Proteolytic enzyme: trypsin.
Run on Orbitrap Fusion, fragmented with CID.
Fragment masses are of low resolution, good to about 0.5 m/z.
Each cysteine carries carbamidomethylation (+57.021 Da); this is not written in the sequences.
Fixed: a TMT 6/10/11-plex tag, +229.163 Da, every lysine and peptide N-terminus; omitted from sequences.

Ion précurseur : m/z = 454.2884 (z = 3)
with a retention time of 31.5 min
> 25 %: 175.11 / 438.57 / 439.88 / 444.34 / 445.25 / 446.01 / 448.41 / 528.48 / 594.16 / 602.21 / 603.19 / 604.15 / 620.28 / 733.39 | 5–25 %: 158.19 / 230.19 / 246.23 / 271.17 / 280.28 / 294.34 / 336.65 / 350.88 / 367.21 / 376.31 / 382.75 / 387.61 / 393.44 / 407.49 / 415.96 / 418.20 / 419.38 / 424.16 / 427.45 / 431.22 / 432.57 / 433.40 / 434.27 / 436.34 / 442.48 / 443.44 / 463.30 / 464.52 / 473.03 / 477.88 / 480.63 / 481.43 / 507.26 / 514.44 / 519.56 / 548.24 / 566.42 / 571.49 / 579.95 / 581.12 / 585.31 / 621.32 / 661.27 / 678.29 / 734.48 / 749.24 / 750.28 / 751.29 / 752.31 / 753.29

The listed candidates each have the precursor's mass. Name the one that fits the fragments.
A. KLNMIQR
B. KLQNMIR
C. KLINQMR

KLINQMR, option C. Number of matched b and y ions: 9 for A, 7 for B and 11 for C.

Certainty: 0.99
Peak assignments: {"y1": 175.11, "b1^2+": 294.34, "b2^2+": 350.88, "y6^2+": 387.61, "b3^2+": 407.49, "parent-H2O^3+": 448.41, "b4^2+": 464.52, "b5^2+": 528.48, "y4": 548.24, "b6^2+": 594.16, "y5": 661.27}